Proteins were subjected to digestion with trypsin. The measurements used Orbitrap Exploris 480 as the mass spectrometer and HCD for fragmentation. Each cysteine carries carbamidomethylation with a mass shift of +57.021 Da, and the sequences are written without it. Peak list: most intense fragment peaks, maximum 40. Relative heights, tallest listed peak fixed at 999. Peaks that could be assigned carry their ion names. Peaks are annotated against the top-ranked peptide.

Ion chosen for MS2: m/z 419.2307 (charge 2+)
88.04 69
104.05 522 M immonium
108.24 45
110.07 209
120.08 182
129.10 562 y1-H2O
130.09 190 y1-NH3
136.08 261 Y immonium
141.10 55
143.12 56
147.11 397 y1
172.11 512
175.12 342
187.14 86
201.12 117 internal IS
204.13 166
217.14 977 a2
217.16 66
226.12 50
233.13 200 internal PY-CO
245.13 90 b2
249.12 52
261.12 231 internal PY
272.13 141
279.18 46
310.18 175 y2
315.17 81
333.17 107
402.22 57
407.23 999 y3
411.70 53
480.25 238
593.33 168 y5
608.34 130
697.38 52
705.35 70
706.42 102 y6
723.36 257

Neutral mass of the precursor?
Neutral mass = 2 × (m/z − 1.00728) = 836.447 Da.

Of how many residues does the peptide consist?
Length: 7 residues.

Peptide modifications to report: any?
No modifications to list.

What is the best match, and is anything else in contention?
1) MISVPYK, 0.98